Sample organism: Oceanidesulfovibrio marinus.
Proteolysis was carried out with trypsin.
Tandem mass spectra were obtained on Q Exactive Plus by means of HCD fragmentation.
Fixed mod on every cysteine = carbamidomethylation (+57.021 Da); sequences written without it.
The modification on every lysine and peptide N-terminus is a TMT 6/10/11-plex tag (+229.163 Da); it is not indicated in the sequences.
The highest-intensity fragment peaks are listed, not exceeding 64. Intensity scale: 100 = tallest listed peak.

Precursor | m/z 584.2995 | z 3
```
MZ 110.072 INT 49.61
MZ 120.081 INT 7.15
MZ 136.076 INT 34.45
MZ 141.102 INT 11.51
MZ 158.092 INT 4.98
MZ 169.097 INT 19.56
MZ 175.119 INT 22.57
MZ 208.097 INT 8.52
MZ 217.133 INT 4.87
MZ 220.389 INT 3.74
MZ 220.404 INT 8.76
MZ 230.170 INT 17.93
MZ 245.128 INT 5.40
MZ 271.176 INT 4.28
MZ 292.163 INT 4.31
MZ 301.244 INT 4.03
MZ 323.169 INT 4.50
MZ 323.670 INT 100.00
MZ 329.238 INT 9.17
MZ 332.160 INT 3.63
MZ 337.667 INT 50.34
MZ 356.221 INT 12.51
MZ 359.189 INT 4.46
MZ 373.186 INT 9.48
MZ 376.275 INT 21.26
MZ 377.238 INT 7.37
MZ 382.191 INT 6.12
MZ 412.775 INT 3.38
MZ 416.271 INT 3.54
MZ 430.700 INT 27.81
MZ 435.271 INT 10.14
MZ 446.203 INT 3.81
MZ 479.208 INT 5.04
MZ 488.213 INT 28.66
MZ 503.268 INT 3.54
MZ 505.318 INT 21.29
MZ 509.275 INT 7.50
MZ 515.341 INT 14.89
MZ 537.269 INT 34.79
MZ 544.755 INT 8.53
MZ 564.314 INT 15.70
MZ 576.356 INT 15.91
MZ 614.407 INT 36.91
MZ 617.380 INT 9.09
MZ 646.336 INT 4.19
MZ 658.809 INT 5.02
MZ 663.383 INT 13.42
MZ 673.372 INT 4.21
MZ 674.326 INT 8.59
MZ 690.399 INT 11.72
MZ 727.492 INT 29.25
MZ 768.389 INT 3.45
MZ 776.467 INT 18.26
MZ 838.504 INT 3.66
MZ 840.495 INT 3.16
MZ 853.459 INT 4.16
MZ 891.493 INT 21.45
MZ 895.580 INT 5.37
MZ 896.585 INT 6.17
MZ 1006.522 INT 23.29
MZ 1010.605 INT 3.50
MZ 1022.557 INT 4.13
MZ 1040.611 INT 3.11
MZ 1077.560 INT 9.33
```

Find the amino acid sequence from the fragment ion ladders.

A precursor at m/z 584.2995 with charge 3+ means a neutral mass of 1749.877 Da.

y series, C-terminal end first, starting from the mass of water plus a proton (19.018):
y1 175.119: +156.101 = R
y3 435.271: +260.152 = a gap consistent with F + L/I
y4 564.314: +129.043 = E
y5 663.383: +99.069 = V
y6 776.467: +113.084 = L/I
y7 891.493: +115.026 = D
y8 1006.522: +115.029 = maybe D
y9 1077.560: +71.038 = A
Step from the final y ion to the whole peptide (MH+): 673.32 = a gap, left open

b-ion ladder, read starting at the N-terminus, from a single proton (1.007):
b1 377.238: +376.231 = F with the terminal +229.16
b2 537.269: +160.031 = C(+57.02)
b3 674.326: +137.057 = H

What the steps support is FCHA<gap 115.029>DLVE<gap 260.152>R; they leave the rest open. Any L could be I.

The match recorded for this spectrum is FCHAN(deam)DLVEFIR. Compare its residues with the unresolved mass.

- N(deam): calculated 115.027, observed 115.029
- FI: calculated 260.152, observed 260.152
Calculated mass 1749.871 Da; observed 1749.877 Da.

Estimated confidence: 0.99
What each peak is: 175.119 y1 | 435.271 y3 | 564.314 y4 | 663.383 y5 | 776.467 y6 | 891.493 y7 | 1006.522 y8 | 1077.560 y9 | 377.238 b1 | 537.269 b2 | 674.326 b3 | 337.667 b3++ | 373.186 b4++ | 430.700 b5++ | 488.213 b6++ | 544.755 b7++ | 658.809 b9++ | 158.092 y1-NH3 | 271.176 y2-NH3 | 479.208 b6-H2O++ | 509.275 a2 | 646.336 a3 | 110.072 imm. H | 120.081 imm. F | 230.170 intact tag